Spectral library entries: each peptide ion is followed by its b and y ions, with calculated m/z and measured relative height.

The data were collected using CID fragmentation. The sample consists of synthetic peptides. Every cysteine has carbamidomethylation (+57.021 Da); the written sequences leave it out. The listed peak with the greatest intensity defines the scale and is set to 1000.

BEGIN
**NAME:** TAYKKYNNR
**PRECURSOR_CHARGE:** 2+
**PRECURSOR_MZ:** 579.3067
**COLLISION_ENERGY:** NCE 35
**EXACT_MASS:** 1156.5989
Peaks
173.092:20 <b2>, 175.119:30 <y1>, 289.162:30 <y2>, 336.155:100 <b3>
347.685:20 <y5^2+>, 403.205:150 <y3>, 411.733:210 <y6^2+>, 464.250:40 <b4>
493.264:750 <y7^2+>, 528.783:90 <y8^2+>, 566.268:770 <y4>, 592.345:70 <b5>
694.363:1000 <y5>, 755.409:50 <b6>, 822.458:250 <y6>, 983.495:20 <b8>
985.521:60 <y7>
END

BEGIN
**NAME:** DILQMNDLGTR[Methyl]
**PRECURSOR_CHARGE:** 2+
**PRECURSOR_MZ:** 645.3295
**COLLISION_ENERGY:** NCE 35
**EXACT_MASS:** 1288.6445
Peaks
189.135:20 <y1>, 229.118:140 <b2>, 290.182:40 <y2>, 342.202:170 <b3>
347.204:220 <y3>, 460.288:120 <y4>, 470.261:140 <b4>, 474.732:150 <y8^2+>
531.274:1000 <y9^2+>, 575.315:110 <y5>, 587.816:20 <y10^2+>, 601.301:230 <b5>
689.358:380 <y6>, 715.344:50 <b6>, 820.398:590 <y7>, 830.371:70 <b7>
943.455:150 <b8>, 948.457:420 <y8>, 1000.477:60 <b9>, 1061.541:110 <y9>
1101.525:60 <b10>
END

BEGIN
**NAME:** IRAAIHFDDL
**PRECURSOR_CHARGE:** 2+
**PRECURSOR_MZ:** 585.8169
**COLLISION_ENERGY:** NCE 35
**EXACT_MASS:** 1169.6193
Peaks
247.129:30 <y2>, 263.179:20 <b5^2+>, 270.192:10 <b2>, 323.645:10 <y5^2+>
331.708:230 <b6^2+>, 341.230:20 <b3>, 405.243:100 <b7^2+>, 412.267:60 <b4>
451.224:10 <y8^2+>, 462.756:550 <b8^2+>, 509.224:70 <y4>, 520.270:1000 <b9^2+>
525.351:370 <b5>, 529.275:130 <y9^2+>, 646.283:180 <y5>, 662.410:320 <b6>
759.367:40 <y6>, 809.478:30 <b7>, 830.404:20 <y7>, 901.441:10 <y8>
924.505:20 <b8>
END

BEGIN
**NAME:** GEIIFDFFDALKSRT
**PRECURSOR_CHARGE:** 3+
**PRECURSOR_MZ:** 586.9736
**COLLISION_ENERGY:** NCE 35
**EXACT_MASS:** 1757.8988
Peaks
187.071:45 <b2>, 300.155:225 <b3>, 395.725:22 <y7^2+>, 413.239:157 <b4>
469.259:34 <y8^2+>, 560.308:79 <b5>, 600.306:191 <y10^2+>, 673.841:944 <y11^2+>
730.383:1000 <y12^2+>, 786.925:416 <y13^2+>
END